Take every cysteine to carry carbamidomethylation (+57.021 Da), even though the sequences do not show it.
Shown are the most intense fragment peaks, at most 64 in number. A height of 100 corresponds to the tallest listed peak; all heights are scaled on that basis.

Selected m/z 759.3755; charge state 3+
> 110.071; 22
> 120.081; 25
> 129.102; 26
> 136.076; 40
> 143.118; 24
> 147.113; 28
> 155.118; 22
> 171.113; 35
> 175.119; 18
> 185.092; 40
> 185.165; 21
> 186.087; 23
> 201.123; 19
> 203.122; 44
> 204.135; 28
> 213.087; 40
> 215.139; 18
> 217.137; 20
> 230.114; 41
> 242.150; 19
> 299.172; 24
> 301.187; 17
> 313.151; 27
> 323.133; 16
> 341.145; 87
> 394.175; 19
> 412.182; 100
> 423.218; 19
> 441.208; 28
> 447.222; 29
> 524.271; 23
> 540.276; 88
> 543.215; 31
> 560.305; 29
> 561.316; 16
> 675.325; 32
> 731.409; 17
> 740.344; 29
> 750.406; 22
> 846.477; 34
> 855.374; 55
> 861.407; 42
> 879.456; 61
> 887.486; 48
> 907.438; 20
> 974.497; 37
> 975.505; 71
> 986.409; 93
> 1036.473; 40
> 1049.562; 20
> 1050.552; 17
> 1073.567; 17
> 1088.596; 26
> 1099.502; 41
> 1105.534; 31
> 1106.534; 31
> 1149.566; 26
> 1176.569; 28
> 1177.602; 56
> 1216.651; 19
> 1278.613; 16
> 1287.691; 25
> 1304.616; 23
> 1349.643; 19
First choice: TTTHVPLELGQIMDSETFEK - very strong
Formula: C99H158N24O35S
Monoisotopic mass: 2275.1042 Da
Precursor error: +0.2 ppm
Cleavages seen: 12 of 19
Protein: CAAX prenyl protease (ZMPSTE24, E1BMF2)
Organism: Bos taurus
Measured neutral mass: 2275.105 Da
Assignments:
> 110.071; 22 (Imm-H)
> 120.081; 25 (Imm-F)
> 129.102; 26 (y1-H2O)
> 136.076; 40 (?)
> 143.118; 24 (?)
> 147.113; 28 (y1)
> 155.118; 22 (?)
> 171.113; 35 (?)
> 175.119; 18 (?)
> 185.092; 40 (b2-H2O)
> 185.165; 21 (?)
> 186.087; 23 (?)
> 201.123; 19 (?)
> 203.122; 44 (?)
> 204.135; 28 (?)
> 213.087; 40 (?)
> 215.139; 18 (?)
> 217.137; 20 (?)
> 230.114; 41 (?)
> 242.150; 19 (?)
> 299.172; 24 (int LGQ)
> 301.187; 17 (?)
> 313.151; 27 (?)
> 323.133; 16 (?)
> 341.145; 87 (?)
> 394.175; 19 (?)
> 412.182; 100 (?)
> 423.218; 19 (y3)
> 441.208; 28 (b4)
> 447.222; 29 (?)
> 524.271; 23 (y4)
> 540.276; 88 (b5)
> 543.215; 31 (?)
> 560.305; 29 (?)
> 561.316; 16 (?)
> 675.325; 32 (?)
> 731.409; 17 (?)
> 740.344; 29 (y6)
> 750.406; 22 (b7)
> 846.477; 34 (?)
> 855.374; 55 (y7)
> 861.407; 42 (?)
> 879.456; 61 (b8)
> 887.486; 48 (?)
> 907.438; 20 (?)
> 974.497; 37 (?)
> 975.505; 71 (?)
> 986.409; 93 (y8)
> 1036.473; 40 (?)
> 1049.562; 20 (b10)
> 1050.552; 17 (?)
> 1073.567; 17 (?)
> 1088.596; 26 (?)
> 1099.502; 41 (y9)
> 1105.534; 31 (?)
> 1106.534; 31 (?)
> 1149.566; 26 (?)
> 1176.569; 28 (?)
> 1177.602; 56 (?)
> 1216.651; 19 (?)
> 1278.613; 16 (?)
> 1287.691; 25 (?)
> 1304.616; 23 (?)
> 1349.643; 19 (?)
Looks chimeric with: VMAGALEGDLFIGPK, charge 2, m/z 759.40; its peaks: y3 at 301.187 | y10 at 1088.596 | y12 at 1216.651 | y13 at 1287.691

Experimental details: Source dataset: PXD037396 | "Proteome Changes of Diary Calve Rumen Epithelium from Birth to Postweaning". Species: Bos taurus. Sample conditions: strain: Holstein; material: rumen epithelium. The protein sample was treated with trypsin for digestion. Recorded with HCD fragmentation (instrument: Q Exactive HF).